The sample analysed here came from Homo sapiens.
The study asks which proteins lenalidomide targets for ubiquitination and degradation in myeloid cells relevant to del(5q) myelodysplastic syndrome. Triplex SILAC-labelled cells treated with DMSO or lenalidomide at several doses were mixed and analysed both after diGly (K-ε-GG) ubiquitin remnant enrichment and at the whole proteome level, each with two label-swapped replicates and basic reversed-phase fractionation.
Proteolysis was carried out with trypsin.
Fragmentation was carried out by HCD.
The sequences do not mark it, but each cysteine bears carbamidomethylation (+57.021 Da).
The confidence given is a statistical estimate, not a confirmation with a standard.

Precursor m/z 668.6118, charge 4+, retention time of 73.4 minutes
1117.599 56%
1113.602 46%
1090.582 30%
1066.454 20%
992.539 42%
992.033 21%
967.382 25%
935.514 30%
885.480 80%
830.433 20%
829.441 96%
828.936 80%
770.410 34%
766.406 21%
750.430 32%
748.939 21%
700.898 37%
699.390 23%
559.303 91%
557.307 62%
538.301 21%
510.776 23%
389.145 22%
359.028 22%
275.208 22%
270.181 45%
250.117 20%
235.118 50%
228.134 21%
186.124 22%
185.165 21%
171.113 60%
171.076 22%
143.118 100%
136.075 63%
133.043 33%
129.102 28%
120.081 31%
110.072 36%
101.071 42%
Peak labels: 275.208: y2, 1090.582: y9, 828.936: y14++, 885.480: y15++, 992.033: y17++, 699.390: y18+++, 171.113: b2, 129.102: y1-H2O, 143.118: a2, 101.071: immonium Q, 110.072: immonium H, 133.043: immonium C(cam), 136.075: immonium Y, 829.441: y14++ isotope, 992.539: y17++ isotope
Suggested sequence: GLQNYLNVITTNHILSNCELVKK (probable)
Molecular formula: C117H195N33O36S
Calculated mass: 2670.4163 Da
Organism: Homo sapiens
Stretches of unproven order: G1-L2, Q3-Y5, N7-V8, T10-I14, L15-V21